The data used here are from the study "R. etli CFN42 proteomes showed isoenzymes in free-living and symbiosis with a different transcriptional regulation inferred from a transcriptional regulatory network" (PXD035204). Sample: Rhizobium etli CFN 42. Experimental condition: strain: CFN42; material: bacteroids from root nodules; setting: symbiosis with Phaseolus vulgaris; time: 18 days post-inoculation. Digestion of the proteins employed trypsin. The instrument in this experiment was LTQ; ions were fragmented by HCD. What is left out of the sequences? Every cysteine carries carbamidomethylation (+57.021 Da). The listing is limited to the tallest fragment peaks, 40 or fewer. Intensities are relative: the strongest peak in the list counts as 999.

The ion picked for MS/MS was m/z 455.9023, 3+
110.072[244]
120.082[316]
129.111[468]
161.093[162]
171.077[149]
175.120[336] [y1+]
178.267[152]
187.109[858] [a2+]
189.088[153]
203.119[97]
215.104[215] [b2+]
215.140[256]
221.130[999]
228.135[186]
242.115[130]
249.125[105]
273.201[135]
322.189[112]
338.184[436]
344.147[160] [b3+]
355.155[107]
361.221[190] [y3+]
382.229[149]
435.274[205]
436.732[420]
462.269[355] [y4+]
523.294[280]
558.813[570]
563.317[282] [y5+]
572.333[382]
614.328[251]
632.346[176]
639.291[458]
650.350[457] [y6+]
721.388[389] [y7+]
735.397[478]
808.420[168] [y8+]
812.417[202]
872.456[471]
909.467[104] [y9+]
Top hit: DVEITSASTTSVR (almost certain)
Monoisotopic mass: 1364.6783 Da
Bond coverage: 10 of 12
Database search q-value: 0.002
Protein: Monophenol monooxygenase protein (RHE_PD00076, Q8KIL0)
Taxon: Rhizobium etli
Neutral mass: 1364.685 Da
Residues the ladder does not order: D1-V2, S11-V12